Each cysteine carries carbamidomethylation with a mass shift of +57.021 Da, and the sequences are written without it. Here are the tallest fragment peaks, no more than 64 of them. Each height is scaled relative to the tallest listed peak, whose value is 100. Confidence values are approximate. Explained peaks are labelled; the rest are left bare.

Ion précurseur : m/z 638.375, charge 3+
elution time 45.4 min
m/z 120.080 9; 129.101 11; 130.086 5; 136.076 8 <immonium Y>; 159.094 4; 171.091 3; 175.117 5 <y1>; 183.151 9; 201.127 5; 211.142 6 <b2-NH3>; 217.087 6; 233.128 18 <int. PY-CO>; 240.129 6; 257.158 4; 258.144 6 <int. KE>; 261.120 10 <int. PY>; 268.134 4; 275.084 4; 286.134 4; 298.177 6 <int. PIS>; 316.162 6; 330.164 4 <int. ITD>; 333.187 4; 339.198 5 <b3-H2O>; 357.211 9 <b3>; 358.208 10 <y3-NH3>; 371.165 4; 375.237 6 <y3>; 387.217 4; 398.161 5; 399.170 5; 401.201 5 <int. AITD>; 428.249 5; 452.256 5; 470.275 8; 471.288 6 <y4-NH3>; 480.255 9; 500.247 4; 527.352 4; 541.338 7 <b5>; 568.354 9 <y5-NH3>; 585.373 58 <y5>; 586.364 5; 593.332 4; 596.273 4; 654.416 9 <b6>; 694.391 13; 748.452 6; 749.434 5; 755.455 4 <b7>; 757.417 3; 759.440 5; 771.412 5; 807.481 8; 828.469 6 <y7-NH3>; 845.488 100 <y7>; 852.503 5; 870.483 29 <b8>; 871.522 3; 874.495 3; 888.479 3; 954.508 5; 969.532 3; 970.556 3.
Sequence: VKEIAITDVVPYPISLR (prob. 0.99)
Matched intensity: 60%
Cleavages seen: 9 of 16
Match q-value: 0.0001
Protein: Heat shock 70 kDa protein 4 (HSPA4, G1SV05)
Precursor neutral mass: 1912.103 Da
Residues the ladder does not order: V1-E3, I4-A5, P11-Y12, P13-I14, S15-L16

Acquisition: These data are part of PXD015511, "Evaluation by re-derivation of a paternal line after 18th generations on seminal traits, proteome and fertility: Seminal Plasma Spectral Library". The sample was prepared from Oryctolagus cuniculus. Experimental condition: strain: paternal line R; material: seminal plasma; extract: 1D SDS-PAGE gel slices, in-gel trypsin digest. The proteins underwent trypsin digestion. The mass spectrometer was TripleTOF 5600.